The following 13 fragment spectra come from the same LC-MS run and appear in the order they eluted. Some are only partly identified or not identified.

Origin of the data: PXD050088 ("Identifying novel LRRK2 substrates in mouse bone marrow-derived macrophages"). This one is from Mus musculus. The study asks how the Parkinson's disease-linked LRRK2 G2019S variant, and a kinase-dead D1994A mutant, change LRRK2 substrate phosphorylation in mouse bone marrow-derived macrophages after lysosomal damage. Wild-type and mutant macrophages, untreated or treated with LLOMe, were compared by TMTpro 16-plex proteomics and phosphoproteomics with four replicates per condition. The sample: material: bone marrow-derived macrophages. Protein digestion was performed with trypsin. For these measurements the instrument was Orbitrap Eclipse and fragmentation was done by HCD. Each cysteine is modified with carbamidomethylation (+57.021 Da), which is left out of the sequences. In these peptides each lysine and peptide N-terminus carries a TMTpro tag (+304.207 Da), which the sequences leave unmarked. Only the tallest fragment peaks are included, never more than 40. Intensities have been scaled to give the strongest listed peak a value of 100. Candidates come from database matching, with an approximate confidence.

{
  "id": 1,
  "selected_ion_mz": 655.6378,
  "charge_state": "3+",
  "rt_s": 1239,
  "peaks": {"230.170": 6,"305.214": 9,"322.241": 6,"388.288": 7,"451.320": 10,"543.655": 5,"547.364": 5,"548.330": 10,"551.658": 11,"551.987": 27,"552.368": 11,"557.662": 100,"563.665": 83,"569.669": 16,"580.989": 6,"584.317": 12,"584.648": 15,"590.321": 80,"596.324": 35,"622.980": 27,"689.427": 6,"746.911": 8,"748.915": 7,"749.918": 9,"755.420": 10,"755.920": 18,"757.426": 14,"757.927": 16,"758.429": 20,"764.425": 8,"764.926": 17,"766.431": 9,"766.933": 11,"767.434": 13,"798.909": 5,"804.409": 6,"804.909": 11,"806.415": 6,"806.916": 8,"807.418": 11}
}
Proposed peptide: S[+79.9663]RSRS[+79.9663]AS[+79.9663]HTK, long shot, 10%; alternatively S[+79.9663]RS[+79.9663]RSAS[+79.9663]HTK, long shot, 10%; alternatively S[+79.9663]RS[+79.9663]RS[+79.9663]ASHTK, long shot, 10%; alternatively SRS[+79.9663]RS[+79.9663]AS[+79.9663]HTK, long shot, 10%
Localization is not certain.
Peak identities (best match): y1 451.320 | y2 552.368 | y3 689.427 | precursor-H3PO4 3+ 622.980 | tag ion 305.214

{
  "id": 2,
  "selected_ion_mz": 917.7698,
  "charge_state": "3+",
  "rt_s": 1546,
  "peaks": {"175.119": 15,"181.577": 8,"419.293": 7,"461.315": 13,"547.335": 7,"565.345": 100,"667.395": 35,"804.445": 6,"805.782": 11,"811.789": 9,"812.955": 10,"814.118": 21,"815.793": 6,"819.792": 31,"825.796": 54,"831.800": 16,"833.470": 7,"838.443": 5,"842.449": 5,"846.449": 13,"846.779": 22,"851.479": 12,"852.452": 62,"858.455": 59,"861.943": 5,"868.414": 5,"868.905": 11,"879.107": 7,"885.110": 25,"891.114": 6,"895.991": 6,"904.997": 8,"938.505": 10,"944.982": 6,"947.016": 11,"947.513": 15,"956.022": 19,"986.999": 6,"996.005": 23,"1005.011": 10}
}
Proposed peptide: RHS[+79.9663]PS[+79.9663]PRPRAPQTSS[+79.9663]PPPVR, likely, 65%; alternatively RHS[+79.9663]PSPRPRAPQTS[+79.9663]S[+79.9663]PPPVR, long shot, 10%
Localization is not certain.
Peak identities (best match): y1 175.119 | y5 565.345 | y15 2+ 861.943 | b1 461.315 | y15-H3PO4 2+ 812.955 | y17-H3PO4 2+ 944.982 | b3-H3PO4 667.395 | precursor-H3PO4 3+ 885.110

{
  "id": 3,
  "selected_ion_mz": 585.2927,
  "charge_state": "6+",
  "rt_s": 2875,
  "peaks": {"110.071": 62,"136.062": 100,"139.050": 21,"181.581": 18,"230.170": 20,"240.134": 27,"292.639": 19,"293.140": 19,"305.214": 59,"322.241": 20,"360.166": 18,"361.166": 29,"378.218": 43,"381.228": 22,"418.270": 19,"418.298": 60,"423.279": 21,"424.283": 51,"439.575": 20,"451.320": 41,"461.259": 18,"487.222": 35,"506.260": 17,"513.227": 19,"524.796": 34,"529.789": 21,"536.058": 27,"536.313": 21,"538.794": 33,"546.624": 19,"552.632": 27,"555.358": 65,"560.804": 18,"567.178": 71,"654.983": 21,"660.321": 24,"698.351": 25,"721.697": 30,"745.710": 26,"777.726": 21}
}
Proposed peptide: IHPEAS[+79.9663]HPAAIQQDSCEEREVREK at M+2, likely, 75%; alternatively IHPEASHPAAIQQDS[+79.9663]CEEREVREK at M+2, long shot, 5%
Localization is not certain.
Peak identities (best match): y1 451.320 | y4 2+ 418.270 | b1 418.298 | b2 555.358 | b6-H3PO4 2+ 461.259 | b7-H3PO4 2+ 529.789 | internal PAA 240.134 | H immonium 110.071 | tag ion 305.214

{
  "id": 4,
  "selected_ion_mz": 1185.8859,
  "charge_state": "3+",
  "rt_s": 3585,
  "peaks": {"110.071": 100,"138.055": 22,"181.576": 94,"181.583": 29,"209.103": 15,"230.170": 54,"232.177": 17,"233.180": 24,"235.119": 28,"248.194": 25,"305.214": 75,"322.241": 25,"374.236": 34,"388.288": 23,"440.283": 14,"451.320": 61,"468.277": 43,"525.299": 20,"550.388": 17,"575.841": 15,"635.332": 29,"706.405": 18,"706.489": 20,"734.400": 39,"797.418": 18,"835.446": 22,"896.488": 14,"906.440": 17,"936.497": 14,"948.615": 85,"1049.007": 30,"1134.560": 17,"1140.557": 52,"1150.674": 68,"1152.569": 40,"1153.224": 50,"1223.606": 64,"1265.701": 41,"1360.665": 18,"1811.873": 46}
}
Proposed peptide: S[+79.9663]SSSVTTSEAHPSTPCSSDDSDLERVK at M+1, toss-up, 50%; alternatively SSSS[+79.9663]VTTSEAHPSTPCSSDDSDLERVK at M+1, long shot, 15%; alternatively SSS[+79.9663]SVTTSEAHPSTPCSSDDSDLERVK at M+1, long shot, 10%; alternatively SS[+79.9663]SSVTTSEAHPSTPCSSDDSDLERVK at M+1, long shot, 5%
Localization is not certain.
Peak identities (best match): y1 451.320 | y2 550.388 | y3 706.489 | y5 948.615 | y7 1150.674 | y7 2+ 575.841 | y8 1265.701 | y13 1811.873 | y13 2+ 906.440 | y16 2+ 1049.007 | b4-H3PO4 635.332 | b5-H3PO4 734.400 | b6-H3PO4 835.446 | b7-H3PO4 936.497 | b9-H3PO4 1152.569 | b10-H3PO4 1223.606 | b11-H3PO4 1360.665 | internal AH 209.103 | internal HP 235.119 | H immonium 110.071 | tag ion 305.214

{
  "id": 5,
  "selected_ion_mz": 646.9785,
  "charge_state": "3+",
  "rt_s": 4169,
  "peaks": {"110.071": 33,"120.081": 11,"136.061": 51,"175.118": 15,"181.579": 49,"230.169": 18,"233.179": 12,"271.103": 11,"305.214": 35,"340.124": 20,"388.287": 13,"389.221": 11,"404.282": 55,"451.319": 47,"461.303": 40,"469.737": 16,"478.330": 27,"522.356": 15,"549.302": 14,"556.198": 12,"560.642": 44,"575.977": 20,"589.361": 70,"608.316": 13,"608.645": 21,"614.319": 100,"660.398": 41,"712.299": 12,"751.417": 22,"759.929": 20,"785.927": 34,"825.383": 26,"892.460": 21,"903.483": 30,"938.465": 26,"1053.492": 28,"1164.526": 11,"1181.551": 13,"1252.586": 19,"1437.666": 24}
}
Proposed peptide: VGQAQDILRTDS[+79.9663]HD, near certain, 98%
Peak identities: y2 271.103 | b1 404.282 | b2 461.303 | b3 589.361 | b4 660.398 | b6 903.483 | b11 2+ 751.417 | y3-H3PO4 340.124 | y5-H3PO4 556.198 | y6-H3PO4 712.299 | y7-H3PO4 825.383 | y8-H3PO4 938.465 | y8-H3PO4 2+ 469.737 | y9-H3PO4 1053.492 | y10-H3PO4 1181.551 | y11-H3PO4 1252.586 | y13-H3PO4 1437.666 | b12-H3PO4 2+ 785.927 | precursor-H3PO4 3+ 614.319 | H immonium 110.071 | tag ion 305.214

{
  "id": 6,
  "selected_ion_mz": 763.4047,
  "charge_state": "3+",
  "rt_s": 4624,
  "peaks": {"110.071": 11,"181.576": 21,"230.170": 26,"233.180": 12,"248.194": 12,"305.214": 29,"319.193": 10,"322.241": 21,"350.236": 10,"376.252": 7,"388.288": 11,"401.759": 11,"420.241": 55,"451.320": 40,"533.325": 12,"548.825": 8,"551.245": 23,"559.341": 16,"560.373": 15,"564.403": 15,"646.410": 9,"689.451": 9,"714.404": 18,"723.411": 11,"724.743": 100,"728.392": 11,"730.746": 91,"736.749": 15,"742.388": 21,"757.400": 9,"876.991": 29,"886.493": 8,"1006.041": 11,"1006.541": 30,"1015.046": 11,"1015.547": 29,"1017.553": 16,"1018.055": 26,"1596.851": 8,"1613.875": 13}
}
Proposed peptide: LSLAEIYEQ[+0.9840]EY[+79.9663]LK, long shot, 15%; alternatively LSLAEIYEQEY[+79.9663]LK at M+1, long shot, 10%; alternatively LSLAEIY[+79.9663]EQEYLK at M+1, long shot, 10%
Peak identities (best match): y1 451.320 | y2 564.403 | b4 689.451 | precursor-H3PO4 3+ 730.746 | precursor-H2O 3+ 757.400 | tag ion 305.214

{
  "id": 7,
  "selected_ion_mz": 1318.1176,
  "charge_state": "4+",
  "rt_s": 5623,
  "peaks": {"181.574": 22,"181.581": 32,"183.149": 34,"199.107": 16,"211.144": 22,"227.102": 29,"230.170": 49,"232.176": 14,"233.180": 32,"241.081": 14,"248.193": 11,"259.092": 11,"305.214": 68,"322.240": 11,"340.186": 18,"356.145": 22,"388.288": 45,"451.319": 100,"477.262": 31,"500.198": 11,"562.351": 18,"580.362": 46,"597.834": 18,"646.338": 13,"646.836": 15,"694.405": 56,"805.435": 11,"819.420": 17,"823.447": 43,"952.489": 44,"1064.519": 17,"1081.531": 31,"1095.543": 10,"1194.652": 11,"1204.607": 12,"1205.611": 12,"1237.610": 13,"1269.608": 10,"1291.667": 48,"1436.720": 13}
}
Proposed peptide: GDKSS[+79.9663]EPTEDVETKEIEEGDTEPEEGS[+79.9663]PLEEENEK at M+1, long shot, 30%; alternatively GDKS[+79.9663]SEPTEDVETKEIEEGDTEPEEGS[+79.9663]PLEEENEK at M+1, long shot, 25%; alternatively GDKSS[+79.9663]EPT[+79.9663]EDVETKEIEEGDTEPEEGSPLEEENEK at M+1, long shot, 5%; alternatively GDKS[+79.9663]SEPT[+79.9663]EDVETKEIEEGDTEPEEGSPLEEENEK at M+1, long shot, 5%
Localization is not certain.
Peak identities (best match): y1 451.319 | y2 580.362 | y3 694.405 | y4 823.447 | y5 952.489 | y6 1081.531 | y8 1291.667 | y8 2+ 646.338 | b2 477.262 | y2-H2O 562.351 | y4-H2O 805.435 | b6-H3PO4 1194.652 | b6-H3PO4 2+ 597.834 | internal PL-CO 183.149 | internal PT 199.107 | internal PL 211.144 | internal EP 227.102 | internal EE-H2O 241.081 | internal EE 259.092 | internal PLE 340.186 | internal EPE 356.145 | tag ion 305.214 | y8 2+ isotope 646.836

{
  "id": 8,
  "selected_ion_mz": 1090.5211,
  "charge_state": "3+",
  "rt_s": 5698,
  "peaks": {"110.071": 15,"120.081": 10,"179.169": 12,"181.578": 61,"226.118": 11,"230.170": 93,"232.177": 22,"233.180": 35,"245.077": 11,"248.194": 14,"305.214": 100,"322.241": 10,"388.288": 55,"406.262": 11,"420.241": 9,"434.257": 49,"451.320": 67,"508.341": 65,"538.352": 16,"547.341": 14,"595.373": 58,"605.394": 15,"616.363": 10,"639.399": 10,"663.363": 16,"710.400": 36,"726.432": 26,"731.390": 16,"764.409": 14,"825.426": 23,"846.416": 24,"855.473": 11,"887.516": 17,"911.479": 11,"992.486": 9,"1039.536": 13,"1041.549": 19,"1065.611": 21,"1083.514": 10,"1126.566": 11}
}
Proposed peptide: DTAATFQSVDGS[+79.9663]PQAEQSPLESTSK, toss-up, 50%; alternatively DTAATFQSVDGSPQAEQS[+79.9663]PLESTSK, long shot, 35%
Localization is not certain.
Peak identities (best match): y1 451.320 | y2 538.352 | y3 639.399 | y4 726.432 | y5 855.473 | y7 1065.611 | b1 420.241 | b4 663.363 | b5 764.409 | b6 911.479 | b7 1039.536 | b8 1126.566 | F immonium 120.081 | tag ion 305.214

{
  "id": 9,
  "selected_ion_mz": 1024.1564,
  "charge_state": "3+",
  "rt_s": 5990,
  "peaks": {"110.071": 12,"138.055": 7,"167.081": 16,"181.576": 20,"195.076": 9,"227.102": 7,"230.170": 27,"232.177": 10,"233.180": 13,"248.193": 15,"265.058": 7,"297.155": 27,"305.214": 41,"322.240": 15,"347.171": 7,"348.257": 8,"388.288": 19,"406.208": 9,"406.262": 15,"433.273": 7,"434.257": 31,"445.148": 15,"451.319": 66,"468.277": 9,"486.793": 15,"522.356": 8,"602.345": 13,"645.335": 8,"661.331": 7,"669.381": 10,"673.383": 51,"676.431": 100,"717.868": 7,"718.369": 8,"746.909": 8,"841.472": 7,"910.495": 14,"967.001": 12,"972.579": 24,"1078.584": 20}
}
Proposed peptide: EPAAPAS[+79.9663]PAPS[+79.9663]PVPSPT[+79.9663]PAQPQK, toss-up, 45%; alternatively EPAAPAS[+79.9663]PAPS[+79.9663]PVPS[+79.9663]PTPAQPQK, toss-up, 40%
Localization is not certain.
Peak identities (best match): y1 451.319 | y3 676.431 | y6 972.579 | y6 2+ 486.793 | y10 2+ 717.868 | b1 434.257 | b3 602.345 | b4 673.383 | b6 841.472 | b7-H3PO4 910.495 | b9-H3PO4 1078.584 | a1 406.262 | internal S[+79.9663]P 265.058 | internal PAQ 297.155 | tag ion 305.214 | y10 2+ isotope 718.369

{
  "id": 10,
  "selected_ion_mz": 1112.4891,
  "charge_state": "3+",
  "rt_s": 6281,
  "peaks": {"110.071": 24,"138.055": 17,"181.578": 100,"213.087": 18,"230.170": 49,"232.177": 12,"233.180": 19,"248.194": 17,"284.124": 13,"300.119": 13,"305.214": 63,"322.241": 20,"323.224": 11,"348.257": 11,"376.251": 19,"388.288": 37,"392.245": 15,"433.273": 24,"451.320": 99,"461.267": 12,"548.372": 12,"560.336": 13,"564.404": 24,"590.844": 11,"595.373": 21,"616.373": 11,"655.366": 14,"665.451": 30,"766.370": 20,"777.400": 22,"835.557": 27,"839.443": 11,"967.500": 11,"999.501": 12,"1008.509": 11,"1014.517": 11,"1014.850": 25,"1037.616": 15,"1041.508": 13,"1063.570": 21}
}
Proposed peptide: AKGGEEEEDT[+79.9663]S[+79.9663]DS[+79.9663]DSDGLTLK, likely, 70%; alternatively AKGGEEEEDTS[+79.9663]DS[+79.9663]DS[+79.9663]DGLTLK, long shot, 5%
Localization is not certain.
Peak identities (best match): y1 451.320 | y2 564.404 | y3 665.451 | y5 835.557 | y7 1037.616 | b1 376.251 | b6 2+ 590.844 | b7 2+ 655.366 | b9 2+ 777.400 | a1 348.257 | tag ion 305.214

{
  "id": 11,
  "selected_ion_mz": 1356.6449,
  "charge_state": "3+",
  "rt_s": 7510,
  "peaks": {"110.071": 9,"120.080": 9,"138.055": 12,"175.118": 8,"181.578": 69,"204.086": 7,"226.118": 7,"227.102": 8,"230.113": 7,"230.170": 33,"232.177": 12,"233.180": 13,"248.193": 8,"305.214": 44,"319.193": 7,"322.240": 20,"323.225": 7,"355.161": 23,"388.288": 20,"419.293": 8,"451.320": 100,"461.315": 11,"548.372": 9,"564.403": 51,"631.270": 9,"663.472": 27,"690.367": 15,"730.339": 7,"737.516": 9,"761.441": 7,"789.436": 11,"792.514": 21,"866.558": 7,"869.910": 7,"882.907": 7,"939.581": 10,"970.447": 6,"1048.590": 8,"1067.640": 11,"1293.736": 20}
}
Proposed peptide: RCS[+79.9663]VTSVESTVSSGTQT[+79.9663]AIQDDPEQFEVIK at M+1, long shot, 20%; alternatively RCS[+79.9663]VTSVESTVSSGT[+79.9663]QTAIQDDPEQFEVIK at M+1, long shot, 15%; alternatively RCS[+79.9663]VTSVESTVSS[+79.9663]GTQTAIQDDPEQFEVIK at M+1, long shot, 10%; alternatively RCS[+79.9663]VTSVESTVS[+79.9663]SGTQTAIQDDPEQFEVIK at M+1, long shot, 5%
Localization is not certain.
Peak identities (best match): y1 451.320 | y2 564.403 | y3 663.472 | y4 792.514 | y5 939.581 | y6 1067.640 | y8 1293.736 | b1 461.315 | b13 2+ 882.907 | b3-H3PO4 690.367 | b4-H3PO4 789.436 | b5-H2O 970.447 | internal PE 227.102 | internal TQ 230.113 | internal PEQ 355.161 | internal PEQFE 631.270 | internal PEQFEV 730.339 | F immonium 120.080 | tag ion 305.214

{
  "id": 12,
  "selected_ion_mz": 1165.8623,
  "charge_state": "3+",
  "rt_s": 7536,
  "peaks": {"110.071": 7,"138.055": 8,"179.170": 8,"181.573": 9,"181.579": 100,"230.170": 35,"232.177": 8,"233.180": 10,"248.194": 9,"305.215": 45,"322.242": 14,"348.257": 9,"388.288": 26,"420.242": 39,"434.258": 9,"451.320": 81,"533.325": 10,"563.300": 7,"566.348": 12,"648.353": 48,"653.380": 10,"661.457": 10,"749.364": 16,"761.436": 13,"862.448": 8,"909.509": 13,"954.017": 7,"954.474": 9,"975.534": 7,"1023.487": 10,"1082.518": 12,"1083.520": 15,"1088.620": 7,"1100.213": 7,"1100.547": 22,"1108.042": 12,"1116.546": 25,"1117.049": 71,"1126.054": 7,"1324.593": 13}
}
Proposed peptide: EEADLLLEQQRLYADS[+79.9663]DS[+79.9663]GEDSDK at M+1, toss-up, 50%; alternatively EEADLLLEQQRLY[+79.9663]ADSDS[+79.9663]GEDSDK at M+1, long shot, 30%; alternatively EEADLLLEQQRLY[+79.9663]ADS[+79.9663]DSGEDSDK at M+1, long shot, 5%
Localization is not certain.
Peak identities (best match): y1 451.320 | y2 566.348 | y3 653.380 | y6 954.474 | b1 434.258 | b2 563.300 | b4 749.364 | b5 862.448 | b6 975.534 | b7 1088.620 | y7-H3PO4 1023.487 | tag ion 305.215

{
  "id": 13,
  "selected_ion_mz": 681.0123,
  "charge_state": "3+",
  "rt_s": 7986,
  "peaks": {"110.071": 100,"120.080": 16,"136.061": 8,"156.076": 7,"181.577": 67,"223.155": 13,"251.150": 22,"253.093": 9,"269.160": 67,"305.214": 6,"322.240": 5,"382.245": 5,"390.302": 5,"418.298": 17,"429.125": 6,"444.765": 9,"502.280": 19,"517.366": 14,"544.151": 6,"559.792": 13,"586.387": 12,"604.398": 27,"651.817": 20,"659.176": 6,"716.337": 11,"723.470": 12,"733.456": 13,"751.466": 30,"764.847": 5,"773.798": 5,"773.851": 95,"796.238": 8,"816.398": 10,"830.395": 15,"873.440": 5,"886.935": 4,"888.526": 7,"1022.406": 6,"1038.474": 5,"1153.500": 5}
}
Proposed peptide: LVSFHDDS[-18.0106]DEDLLHI, very likely, 85%
Peak identities: y2 269.160 | y3 382.245 | y9 1038.474 | y10 1153.500 | b1 418.298 | b2 517.366 | b3 604.398 | b4 751.466 | b5 888.526 | b5 2+ 444.765 | b6 2+ 502.280 | b7 2+ 559.792 | b9 2+ 651.817 | b10 2+ 716.337 | b11 2+ 773.851 | b12 2+ 830.395 | b13 2+ 886.935 | y2-H2O 251.150 | b3-H2O 586.387 | b4-H2O 733.456 | b11-H2O 2+ 764.847 | a1 390.302 | a4 723.470 | internal HD 253.093 | internal DS[-18.0106]DE 429.125 | H immonium 110.071 | F immonium 120.080 | tag ion 305.214